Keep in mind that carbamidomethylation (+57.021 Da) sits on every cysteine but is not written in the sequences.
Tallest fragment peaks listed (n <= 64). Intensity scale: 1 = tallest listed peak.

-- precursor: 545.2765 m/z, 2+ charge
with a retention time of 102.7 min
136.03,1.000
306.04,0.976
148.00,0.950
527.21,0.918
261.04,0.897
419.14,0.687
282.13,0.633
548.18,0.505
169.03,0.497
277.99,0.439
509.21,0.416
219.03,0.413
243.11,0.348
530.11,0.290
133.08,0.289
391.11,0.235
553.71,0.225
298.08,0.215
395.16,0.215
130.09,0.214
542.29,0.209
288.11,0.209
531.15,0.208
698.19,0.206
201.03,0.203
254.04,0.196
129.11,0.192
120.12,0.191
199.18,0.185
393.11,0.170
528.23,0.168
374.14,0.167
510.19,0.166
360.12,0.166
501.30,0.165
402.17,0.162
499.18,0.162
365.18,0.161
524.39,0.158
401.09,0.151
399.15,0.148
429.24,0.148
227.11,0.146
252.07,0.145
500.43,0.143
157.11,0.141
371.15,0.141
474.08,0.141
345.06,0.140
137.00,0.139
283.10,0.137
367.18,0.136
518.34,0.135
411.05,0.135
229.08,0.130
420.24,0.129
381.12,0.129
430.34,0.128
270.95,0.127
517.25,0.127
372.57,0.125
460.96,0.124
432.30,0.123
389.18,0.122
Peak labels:
148.00 y1
261.04 y2
374.14 y3
542.29 y5
306.04 b2
419.14 b3
548.18 b4
288.11 b2-H2O
401.09 b3-H2O
402.17 b3-NH3
277.99 a2
391.11 a3
136.03 imm. Y
420.24 b3 isotope
Putative peptide: [+27.9949]-NYLEPAILE (confidence 0.75)

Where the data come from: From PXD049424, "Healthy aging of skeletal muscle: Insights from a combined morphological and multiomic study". Taxon: Homo sapiens. Enzyme: trypsin. The peptide ions were fragmented by HCD; the mass spectrometer was Orbitrap Fusion Lumos. Fragment tolerance: 0.5 m/z.